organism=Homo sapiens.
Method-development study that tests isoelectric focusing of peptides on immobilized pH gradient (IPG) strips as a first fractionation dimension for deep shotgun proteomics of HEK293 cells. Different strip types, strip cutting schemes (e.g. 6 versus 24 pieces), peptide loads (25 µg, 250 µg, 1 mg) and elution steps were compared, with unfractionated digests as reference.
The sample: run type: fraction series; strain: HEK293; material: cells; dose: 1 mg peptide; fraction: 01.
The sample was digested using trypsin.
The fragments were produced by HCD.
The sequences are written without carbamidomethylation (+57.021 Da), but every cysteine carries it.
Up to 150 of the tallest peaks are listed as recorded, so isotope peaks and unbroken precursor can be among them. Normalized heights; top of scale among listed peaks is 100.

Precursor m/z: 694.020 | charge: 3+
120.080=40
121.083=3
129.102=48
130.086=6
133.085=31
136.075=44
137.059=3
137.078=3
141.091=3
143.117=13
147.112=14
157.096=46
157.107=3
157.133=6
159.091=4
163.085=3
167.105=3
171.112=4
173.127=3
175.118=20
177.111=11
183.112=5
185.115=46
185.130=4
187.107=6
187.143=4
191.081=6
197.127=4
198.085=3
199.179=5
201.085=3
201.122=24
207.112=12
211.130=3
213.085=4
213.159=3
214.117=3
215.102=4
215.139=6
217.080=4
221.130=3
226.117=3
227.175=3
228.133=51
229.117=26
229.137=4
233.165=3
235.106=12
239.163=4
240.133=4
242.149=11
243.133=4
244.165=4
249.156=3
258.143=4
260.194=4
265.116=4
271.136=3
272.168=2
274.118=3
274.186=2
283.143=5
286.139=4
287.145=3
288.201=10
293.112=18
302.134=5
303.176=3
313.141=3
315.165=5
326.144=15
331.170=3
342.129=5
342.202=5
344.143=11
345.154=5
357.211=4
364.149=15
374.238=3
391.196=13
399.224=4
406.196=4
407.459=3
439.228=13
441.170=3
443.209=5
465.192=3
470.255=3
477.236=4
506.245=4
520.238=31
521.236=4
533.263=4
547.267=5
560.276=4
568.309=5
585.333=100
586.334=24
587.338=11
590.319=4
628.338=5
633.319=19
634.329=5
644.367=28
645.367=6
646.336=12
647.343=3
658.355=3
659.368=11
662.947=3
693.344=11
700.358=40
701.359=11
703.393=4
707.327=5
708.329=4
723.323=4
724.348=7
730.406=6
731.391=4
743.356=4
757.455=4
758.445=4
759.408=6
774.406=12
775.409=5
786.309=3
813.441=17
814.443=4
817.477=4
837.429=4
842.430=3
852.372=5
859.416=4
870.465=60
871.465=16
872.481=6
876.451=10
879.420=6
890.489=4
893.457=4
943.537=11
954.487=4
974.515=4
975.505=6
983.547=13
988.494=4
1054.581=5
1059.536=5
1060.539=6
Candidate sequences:
- [+43.0058]-LAYELYTEALGIDPNNIK: almost certain
Calculated monoisotopic mass: 2079.0524 Da
Bond coverage: 14 of 17
Species: Homo sapiens
Observed mass: 2079.038 Da
Residues the ladder does not order: Y6-E8, P14-N15
Fragment annotation:
- 129.102: a1
- 130.086: y1-NH3
- 136.075: imm(Y)
- 137.078: imm(Y) M+1
- 143.117: internal-LG-CO
- 147.112: y1
- 157.096: b1
- 171.112: internal-LG
- 201.085: internal-EA
- 201.122: internal-ID-CO
- 207.112: internal-AY-CO
- 213.085: internal-DP
- 215.139: internal-EL-CO
- 228.133: b2
- 229.117: internal-ID
- 229.137: b2 M+1
- 235.106: internal-AY
- 242.149: internal-ALG
- 243.133: internal-EL
- 260.194: y2
- 265.116: internal-YT
- 286.139: internal-GID
- 293.112: internal-YE
- 302.134: internal-TEA
- 326.144: internal-PNN
- 357.211: y3-NH3
- 364.149: internal-AYE
- 374.238: y3
- 391.196: b3
- 399.224: internal-LGID
- 406.196: internal-YEL
- 439.228: internal-PNNI
- 441.170: internal-DPNN
- 465.192: internal-YTEA
- 520.238: b4
- 568.309: y5-NH3
- 585.333: y5
- 586.334: y5 M+1
- 587.338: y5 M+2
- 633.319: b5
- 700.358: y6
- 701.359: y6 M+1
- 813.441: y7
- 814.443: y7 M+1
- 870.465: y8
- 871.465: y8 M+1
- 879.420: b7-H2O
- 983.547: y9
- 1054.581: y10